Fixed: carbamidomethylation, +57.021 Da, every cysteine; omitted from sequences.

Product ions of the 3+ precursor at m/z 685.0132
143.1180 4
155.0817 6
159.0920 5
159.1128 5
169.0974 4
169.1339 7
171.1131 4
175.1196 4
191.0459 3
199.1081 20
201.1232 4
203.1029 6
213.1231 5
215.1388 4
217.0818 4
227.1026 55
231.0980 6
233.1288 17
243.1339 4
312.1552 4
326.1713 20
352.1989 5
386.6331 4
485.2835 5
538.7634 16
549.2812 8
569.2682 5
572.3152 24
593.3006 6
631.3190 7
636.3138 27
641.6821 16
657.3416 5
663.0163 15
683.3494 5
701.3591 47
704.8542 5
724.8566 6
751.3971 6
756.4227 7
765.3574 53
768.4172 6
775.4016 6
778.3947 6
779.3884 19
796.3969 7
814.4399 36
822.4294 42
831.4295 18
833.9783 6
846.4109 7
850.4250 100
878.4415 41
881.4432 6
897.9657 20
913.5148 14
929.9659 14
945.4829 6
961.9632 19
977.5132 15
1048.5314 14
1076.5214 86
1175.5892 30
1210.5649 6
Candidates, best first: {"VGTARYMAPEVLESRM[+15.9949]NL": "very likely, 90%"}
Molecular formula: C87H145N25O28S2; Mass error: +2.2 ppm; Matched intensity: 72%; Cleavages seen: 8 of 17; Protein match: TGF-beta receptor type-2 (Tgfbr2, Q62312); Location: 419-436; Protein's organism: Mus musculus
Fragment annotation: 850.4250 is b8, 1076.5214 is b10, 227.1026 is internal PE, 765.3574 is y6, 701.3591 is y6-CH4SO, 822.4294 is a8, 878.4415 is y7, 814.4399 is y7-CH4SO, 1175.5892 is b11, 636.3138 is y5, 572.3152 is y5-CH4SO, 199.1081 is internal PE-CO, 326.1713 is internal PEV, 779.3884 is b7, 538.7634 is b10++, 977.5132 is y8, 1048.5314 is a10, 913.5148 is y8-CH4SO, 549.2812 is y4, 631.3190 is b6-NH3, 593.3006 is y10-H2O++, 751.3971 is a7, 485.2835 is b5, 243.1339 is internal LE, 215.1388 is internal LE-CO, 217.0818 is internal ES, 169.0974 is internal AP

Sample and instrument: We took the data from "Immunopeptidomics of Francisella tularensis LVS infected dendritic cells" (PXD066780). Take into account that no protease digestion was applied to these peptides. Instrument of acquisition: Q Exactive.